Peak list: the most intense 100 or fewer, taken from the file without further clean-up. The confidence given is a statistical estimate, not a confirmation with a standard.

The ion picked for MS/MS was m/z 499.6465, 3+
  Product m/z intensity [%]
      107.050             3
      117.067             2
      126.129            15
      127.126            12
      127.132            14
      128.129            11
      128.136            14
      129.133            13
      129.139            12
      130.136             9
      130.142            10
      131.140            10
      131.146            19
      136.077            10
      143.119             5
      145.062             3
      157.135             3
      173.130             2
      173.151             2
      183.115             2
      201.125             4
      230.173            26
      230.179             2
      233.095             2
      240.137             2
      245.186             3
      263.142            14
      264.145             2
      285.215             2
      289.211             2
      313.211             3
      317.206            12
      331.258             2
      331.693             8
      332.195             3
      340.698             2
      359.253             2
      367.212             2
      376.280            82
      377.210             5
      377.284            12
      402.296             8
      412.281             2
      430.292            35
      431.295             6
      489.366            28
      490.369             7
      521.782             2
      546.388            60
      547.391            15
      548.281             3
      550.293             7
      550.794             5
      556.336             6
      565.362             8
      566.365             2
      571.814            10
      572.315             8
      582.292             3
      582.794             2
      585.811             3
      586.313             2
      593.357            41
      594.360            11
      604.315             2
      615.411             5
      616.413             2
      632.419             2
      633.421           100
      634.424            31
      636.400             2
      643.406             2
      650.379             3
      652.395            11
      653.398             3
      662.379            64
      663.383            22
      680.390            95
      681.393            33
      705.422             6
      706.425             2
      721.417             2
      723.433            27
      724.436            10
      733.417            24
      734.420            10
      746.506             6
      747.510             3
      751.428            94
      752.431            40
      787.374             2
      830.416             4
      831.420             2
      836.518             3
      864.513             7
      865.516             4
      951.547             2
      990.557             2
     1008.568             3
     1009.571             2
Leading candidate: [TMT6plex]-SLYSAISGLK[TMT6plex]
Certainty: confident, 99%
Calculated mass: 1495.9016 Da
Mass error: +10.7 ppm
Intensity explained: 89%
Taxon: Desulfitobacterium hafniense
Residues whose order the peaks leave open: none
Peak annotations: y4 = 633.421, b4 = 680.390, b5 = 751.428, y1 = 376.280, b4-18 = 662.379, y3 = 546.388, b3 = 593.357, b5 iso1 = 752.431, b2 = 430.292, b4 iso1 = 681.393, y4 iso1 = 634.424, y2 = 489.366, a5 = 723.433, whole tag = 230.173, b5-18 = 733.417, b4-18 iso1 = 663.383, tag reporter = 131.146, tag reporter = 126.129, y3 iso1 = 547.391, tag reporter = 128.136, tag reporter = 127.132, tag reporter = 129.133, b1 = 317.206, tag reporter = 127.126, y1 iso1 = 377.284, tag reporter = 129.139, a4 = 652.395, tag reporter = 128.129, b3 iso1 = 594.360, imm Y = 136.077, a5 iso1 = 724.436, b5-18 iso1 = 734.420, tag reporter = 131.140, tag reporter = 130.142, tag reporter = 130.136, a3 = 565.362, a2 = 402.296, b6 = 864.513, y2 iso1 = 490.369, y5 = 746.506, b2 iso1 = 431.295, y4-18 = 615.411, internal-IS = 201.125, b6 iso1 = 865.516, internal-SG = 145.062, a4 iso1 = 653.398, y2^2 = 245.186, y5 iso1 = 747.510, b8 = 1008.568, a6 = 836.518, b8-18 = 990.557, internal-IS-28 = 173.130, internal-SG-28 = 117.067, a1 = 289.211, a3 iso1 = 566.365, b7 = 951.547, b8 iso1 = 1009.571, y4-18 iso1 = 616.413, b2-18 = 412.281, internal-IS-18 = 183.115, y1-17 = 359.253

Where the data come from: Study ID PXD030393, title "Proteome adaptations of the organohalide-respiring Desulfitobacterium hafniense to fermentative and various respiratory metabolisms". Material from Desulfitobacterium hafniense DCB-2 was analysed. Protein cleavage by trypsin. Data were collected with HCD fragmentation on Orbitrap Fusion Lumos.